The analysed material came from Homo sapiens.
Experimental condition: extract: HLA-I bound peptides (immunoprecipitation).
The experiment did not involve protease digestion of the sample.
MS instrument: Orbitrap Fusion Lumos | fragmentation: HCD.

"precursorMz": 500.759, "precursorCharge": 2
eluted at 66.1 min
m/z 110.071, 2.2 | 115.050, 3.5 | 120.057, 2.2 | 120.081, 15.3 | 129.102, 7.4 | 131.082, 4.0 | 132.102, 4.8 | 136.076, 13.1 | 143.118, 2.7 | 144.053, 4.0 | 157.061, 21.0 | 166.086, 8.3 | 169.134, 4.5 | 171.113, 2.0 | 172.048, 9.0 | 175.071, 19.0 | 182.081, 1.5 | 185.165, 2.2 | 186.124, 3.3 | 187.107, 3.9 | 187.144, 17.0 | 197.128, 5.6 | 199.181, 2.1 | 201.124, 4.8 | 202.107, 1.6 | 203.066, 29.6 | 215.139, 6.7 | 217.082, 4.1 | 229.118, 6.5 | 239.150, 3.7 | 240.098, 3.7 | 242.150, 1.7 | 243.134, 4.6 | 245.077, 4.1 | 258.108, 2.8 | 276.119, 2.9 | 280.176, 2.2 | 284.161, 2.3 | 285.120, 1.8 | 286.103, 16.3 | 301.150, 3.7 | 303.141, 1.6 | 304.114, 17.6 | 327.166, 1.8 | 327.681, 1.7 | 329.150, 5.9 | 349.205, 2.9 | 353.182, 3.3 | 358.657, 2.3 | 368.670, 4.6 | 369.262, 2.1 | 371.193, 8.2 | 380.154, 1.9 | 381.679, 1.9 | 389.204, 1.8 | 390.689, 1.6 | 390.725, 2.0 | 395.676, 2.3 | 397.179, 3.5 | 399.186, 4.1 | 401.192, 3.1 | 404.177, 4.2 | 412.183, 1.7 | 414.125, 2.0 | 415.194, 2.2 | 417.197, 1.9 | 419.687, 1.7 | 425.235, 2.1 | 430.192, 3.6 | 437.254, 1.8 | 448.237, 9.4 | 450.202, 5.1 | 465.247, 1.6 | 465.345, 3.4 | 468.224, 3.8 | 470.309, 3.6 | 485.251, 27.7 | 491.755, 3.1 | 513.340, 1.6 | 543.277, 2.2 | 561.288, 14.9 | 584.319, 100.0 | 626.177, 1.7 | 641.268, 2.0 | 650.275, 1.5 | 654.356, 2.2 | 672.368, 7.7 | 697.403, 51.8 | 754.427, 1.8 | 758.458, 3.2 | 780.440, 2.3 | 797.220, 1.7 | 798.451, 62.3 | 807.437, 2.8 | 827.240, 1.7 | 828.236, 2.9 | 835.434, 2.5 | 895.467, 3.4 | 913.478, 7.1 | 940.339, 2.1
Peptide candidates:
1) SDTLVRYF - 0.99
Backbone bonds with an ion: 7 of 7; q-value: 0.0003; Source protein: Sortilin-related receptor (SORL1, Q92673); Position in protein: 399-406; Order not fixed by the main ion series: none
Marked peaks: 120.081 -> immonium F, 136.076 -> immonium Y, 166.086 -> y1, 175.071 -> a2, 187.144 -> TL-CO internal, 197.128 -> TL-H2O internal, 203.066 -> b2, 215.139 -> TL internal, 217.082 -> DT internal, 276.119 -> a3, 286.103 -> b3-H2O, 304.114 -> b3, 327.681 -> b6-H2O²⁺, 329.150 -> y2, 349.205 -> y5²⁺, 369.262 -> LVR internal, 389.204 -> a4, 390.725 -> y6-H2O²⁺, 399.186 -> b4-H2O, 417.197 -> b4, 448.237 -> y7-H2O²⁺, 468.224 -> y3-NH3, 470.309 -> TLVR internal, 485.251 -> y3, 491.755 -> precursor-H2O²⁺, 584.319 -> y4, 654.356 -> b6-H2O, 672.368 -> b6, 697.403 -> y5, 780.440 -> y6-H2O, 798.451 -> y6, 807.437 -> a7, 835.434 -> b7, 895.467 -> y7-H2O, 913.478 -> y7